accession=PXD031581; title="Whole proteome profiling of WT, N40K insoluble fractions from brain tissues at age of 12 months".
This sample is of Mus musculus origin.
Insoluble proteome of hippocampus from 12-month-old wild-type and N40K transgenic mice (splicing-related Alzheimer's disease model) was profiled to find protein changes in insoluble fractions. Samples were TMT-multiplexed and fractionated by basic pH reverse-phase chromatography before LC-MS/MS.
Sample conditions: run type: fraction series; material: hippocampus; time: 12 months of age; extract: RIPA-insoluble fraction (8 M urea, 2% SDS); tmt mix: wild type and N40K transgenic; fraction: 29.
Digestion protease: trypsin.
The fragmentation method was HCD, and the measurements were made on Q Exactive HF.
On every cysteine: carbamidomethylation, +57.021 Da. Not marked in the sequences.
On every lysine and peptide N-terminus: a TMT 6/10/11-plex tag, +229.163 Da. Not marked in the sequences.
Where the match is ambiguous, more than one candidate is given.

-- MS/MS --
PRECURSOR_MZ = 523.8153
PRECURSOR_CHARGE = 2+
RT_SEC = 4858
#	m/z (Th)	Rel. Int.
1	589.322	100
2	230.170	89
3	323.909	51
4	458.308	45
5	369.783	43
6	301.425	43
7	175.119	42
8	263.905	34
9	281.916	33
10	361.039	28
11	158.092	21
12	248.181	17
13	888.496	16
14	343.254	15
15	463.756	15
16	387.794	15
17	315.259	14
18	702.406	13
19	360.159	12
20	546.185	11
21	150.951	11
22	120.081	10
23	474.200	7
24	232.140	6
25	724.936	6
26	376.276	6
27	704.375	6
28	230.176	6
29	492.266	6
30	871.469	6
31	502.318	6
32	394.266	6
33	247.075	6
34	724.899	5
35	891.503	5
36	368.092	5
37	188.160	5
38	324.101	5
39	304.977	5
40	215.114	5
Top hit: IMDILGR
Conf.: confident, 99%
PTMs: only the fixed ones; Calculated mass: 1045.6157 Da; Precursor error: +0.3 ppm; Bond coverage: 5 of 6; Organism: Mus musculus; Measured neutral mass: 1045.616 Da
Fragment matches:
- 175.119: y1+
- 232.140: y2+
- 458.308: y4+
- 704.375: y6+
- 343.254: b1+
- 589.322: b3+
- 702.406: b4+
- 158.092: y1-NH3+
- 215.114: y2-NH3+
- 315.259: a1+
- 360.159: internal MDI
- 230.170: cleaved tag